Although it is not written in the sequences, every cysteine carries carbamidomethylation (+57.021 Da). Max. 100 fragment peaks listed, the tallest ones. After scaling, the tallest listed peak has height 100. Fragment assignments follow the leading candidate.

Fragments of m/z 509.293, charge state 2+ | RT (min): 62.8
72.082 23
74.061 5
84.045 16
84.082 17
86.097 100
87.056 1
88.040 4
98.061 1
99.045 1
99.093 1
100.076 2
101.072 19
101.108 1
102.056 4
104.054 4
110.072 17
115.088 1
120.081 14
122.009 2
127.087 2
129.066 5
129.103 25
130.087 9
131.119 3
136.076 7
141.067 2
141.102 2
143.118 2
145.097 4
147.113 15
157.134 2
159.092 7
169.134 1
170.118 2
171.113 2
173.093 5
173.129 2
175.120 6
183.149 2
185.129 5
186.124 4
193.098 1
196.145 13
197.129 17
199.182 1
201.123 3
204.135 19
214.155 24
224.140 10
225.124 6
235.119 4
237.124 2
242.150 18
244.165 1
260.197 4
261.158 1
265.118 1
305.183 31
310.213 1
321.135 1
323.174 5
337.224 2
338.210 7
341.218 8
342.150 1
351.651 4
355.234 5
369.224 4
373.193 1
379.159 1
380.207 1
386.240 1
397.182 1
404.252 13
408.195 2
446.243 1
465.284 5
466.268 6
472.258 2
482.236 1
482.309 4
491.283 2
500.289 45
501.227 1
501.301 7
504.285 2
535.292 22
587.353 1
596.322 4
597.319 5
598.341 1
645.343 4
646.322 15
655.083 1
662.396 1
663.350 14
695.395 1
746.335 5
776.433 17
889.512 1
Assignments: 147.113 is y1, 204.135 is y2, 305.183 is y3, 404.252 is y4, 535.292 is y5, 663.350 is y6, 776.433 is y7, 889.512 is y8, 242.150 is b2, 355.234 is b3, 129.103 is y1-H2O, 130.087 is y1-NH3, 186.124 is y2-H2O, 386.240 is y4-H2O, 645.343 is y6-H2O, 646.322 is y6-NH3, 323.174 is y6-H2O^2, 380.207 is y7-NH3^2, 224.140 is b2-H2O, 225.124 is b2-NH3, 337.224 is b3-H2O, 338.210 is b3-NH3, 465.284 is b4-H2O, 466.268 is b4-NH3, 596.322 is b5-H2O, 695.395 is b6-H2O, 101.072 is a1, 214.155 is a2, 500.289 is precursor-H2O^2, 173.129 is internal VT-CO, 201.123 is internal VT, 373.193 is internal LQM, 472.258 is internal LQMV, 72.082 is Imm-V, 74.061 is Imm-T, 84.045 is Imm-Q-NH3, 84.082 is Imm-K-NH3, 86.097 is Imm-L/I, 101.108 is Imm-K, 104.054 is Imm-M
Match: QLLQMVTGK [very strong]
PTMs: none; Calculated monoisotopic mass: 1016.5689 Da; Intensity explained: 72%; Cleavages seen: 8 of 8; Protein's organism: Homo sapiens; Neutral mass: 1016.571 Da

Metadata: In terms of species, the sample is from Homo sapiens. Conditions of this sample: treatment: SP1 motif DNA; method: label-free; digestion: trypsin and LysC. Digested with trypsin. For these spectra the fragmentation method was HCD.